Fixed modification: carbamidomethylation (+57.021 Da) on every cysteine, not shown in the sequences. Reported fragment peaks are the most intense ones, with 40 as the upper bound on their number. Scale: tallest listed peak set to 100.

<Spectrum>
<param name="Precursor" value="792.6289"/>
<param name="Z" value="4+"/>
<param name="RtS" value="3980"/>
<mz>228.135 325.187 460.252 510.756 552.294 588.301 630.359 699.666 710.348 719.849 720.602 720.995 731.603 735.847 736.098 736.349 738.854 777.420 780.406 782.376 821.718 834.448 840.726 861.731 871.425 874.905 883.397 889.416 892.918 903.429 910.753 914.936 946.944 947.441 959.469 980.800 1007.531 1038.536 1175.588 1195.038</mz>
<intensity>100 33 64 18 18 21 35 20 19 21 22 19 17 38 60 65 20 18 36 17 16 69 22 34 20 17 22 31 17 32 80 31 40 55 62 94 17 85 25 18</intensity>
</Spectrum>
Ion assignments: 460.252 [y_4]; 630.359 [y_6]; 777.420 [y_7]; 834.448 [y_8]; 1038.536 [y_10]; 1175.588 [y_11]; 588.301 [y_11^2+]; 782.376 [y_15^2+]; 903.429 [y_18^2+]; 946.944 [y_19^2+]; 720.995 [y_21^3+]; 1195.038 [y_23^2+]; 861.731 [y_25^3+]; 910.753 [y_26^3+]; 980.800 [y_28^3+]; 735.847 [y_28^4+]; 228.135 [b_2]; 325.187 [b_3]; 1007.531 [b_9]; 710.348 [b_13^2+]; 738.854 [b_14^2+]; 874.905 [b_17^2+]; 871.425 [y_18-CH4SO^2+]; 914.936 [b_18-NH3^2+]; 552.294 [PLFGH internal]; 736.098 [y_28^4+ isotope]; 736.349 [y_28^4+ 2nd isotope]; 947.441 [y_19^2+ isotope]
Sequence: INPLFGHLDMHSGGQSGPM[Oxidation]HGFGFGLPTSR
Probability: 0.99
Chemical formula: C140H207N41O40S2
Calculated monoisotopic mass: 3166.4865 Da
Precursor mass error: -0.0 ppm
Protein: Branched-chain alpha-ketoacid dehydrogenase kinase (Bckdk, O55028)
Residues: 345-374
Taxon: Mus musculus
Observed mass: 3166.486 Da

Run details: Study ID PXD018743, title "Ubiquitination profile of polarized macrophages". Origin (species): Mus musculus. Experimental condition: material: macrophages; treatment: interleukin-4; extract: K-ε-GG ubiquitin remnant peptide enrichment. Digestion: trypsin. Run on Q Exactive, fragmented with HCD.